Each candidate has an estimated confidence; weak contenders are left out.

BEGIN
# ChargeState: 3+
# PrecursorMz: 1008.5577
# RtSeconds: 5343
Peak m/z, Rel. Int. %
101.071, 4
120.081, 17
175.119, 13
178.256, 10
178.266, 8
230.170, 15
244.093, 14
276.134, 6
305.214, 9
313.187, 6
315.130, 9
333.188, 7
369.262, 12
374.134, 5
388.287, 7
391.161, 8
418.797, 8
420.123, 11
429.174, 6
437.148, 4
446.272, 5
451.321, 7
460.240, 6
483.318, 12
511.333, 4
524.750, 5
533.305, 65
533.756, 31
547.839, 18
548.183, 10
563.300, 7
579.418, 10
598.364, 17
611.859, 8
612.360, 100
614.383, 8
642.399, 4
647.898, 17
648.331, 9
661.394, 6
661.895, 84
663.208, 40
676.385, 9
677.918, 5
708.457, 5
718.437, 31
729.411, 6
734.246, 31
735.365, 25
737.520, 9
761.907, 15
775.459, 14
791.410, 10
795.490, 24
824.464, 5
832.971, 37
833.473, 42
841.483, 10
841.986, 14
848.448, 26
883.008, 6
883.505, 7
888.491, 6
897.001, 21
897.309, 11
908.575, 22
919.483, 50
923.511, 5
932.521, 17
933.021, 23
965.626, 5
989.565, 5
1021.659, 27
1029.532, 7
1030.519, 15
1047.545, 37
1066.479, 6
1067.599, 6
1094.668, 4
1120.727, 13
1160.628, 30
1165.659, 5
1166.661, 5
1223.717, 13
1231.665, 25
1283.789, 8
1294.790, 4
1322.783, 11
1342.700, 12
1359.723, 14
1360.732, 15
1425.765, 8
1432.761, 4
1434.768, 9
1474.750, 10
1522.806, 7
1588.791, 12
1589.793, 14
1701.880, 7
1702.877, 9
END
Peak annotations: immonium Q (101.071), y1 (175.119), int DQ (244.093), whole tag (305.214), int QAL (313.187), int DQA (315.130), y3 (333.188), b1 2+ (369.262), b2 2+ (418.797), int NDQA (429.174), y4 (446.272), b3 2+ (483.318), y5 (533.305), b4 2+ (547.839), b5 2+ (612.360), y6 (648.331), b6 2+ (661.895), b7 2+ (718.437), y7 (735.365), b1 (737.520), b8 2+ (775.459), b9-NH3 2+ (824.464), b9 2+ (832.971), b9 2+ 13C (833.473), y8 (848.448), b10-NH3 2+ (888.491), b10 2+ (897.001), y9 (919.483), b11-H2O 2+ (923.511), b11 2+ (932.521), b11 2+ 13C (933.021), b3 (965.626), y10-H2O (1029.532), y10-NH3 (1030.519), y10 (1047.545), b4 (1094.668), y11 (1160.628), b5 (1223.717), y12 (1231.665), a6 (1294.790), b6 (1322.783), y13-NH3 (1342.700), y13 (1359.723), y13 13C (1360.732), y14 (1474.750), y15 (1588.791), y15 13C (1589.793), y16 (1701.880), y16 13C (1702.877)
Proposed peptide: [+304.2071]-K[+304.2071]VEEEVINDQALQALSDSLGTR
Match confidence: near certain, 99%
Modifications: a TMTpro tag on the N-terminus and a TMTpro tag on K1
Formula: C117[13C]14H221N31[15N]4O45
Theoretical neutral mass: 3022.6432 Da
Mass error: +2.7 ppm
Intensity explained: 63%
Backbone bonds with an ion: 20 of 21
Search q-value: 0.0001
Protein match: Calpastatin (Cast, P51125)
Protein positions: 360-381
Organism: Mus musculus
Precursor neutral mass: 3022.651 Da
Order taken from the database: G20-T21
Probable second peptide in the scan: [+304.2071]-EEIDQM[+15.9949]FAAFPPDVTGNLDYK[+304.2071], charge 3, m/z 1008.84; its peaks: y1 (451.321), b2 (563.300), y2 (614.383), b3 (676.385), y3 (729.411), b4 (791.410), y10 (1425.765), y11 (1522.806)

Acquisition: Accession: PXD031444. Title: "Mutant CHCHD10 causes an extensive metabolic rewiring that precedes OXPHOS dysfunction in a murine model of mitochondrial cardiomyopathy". Species of origin: Mus musculus. Recorded for this sample: material: heart. Protein digestion was performed with trypsin. Tandem mass spectra were obtained on Orbitrap Fusion Lumos by means of HCD fragmentation.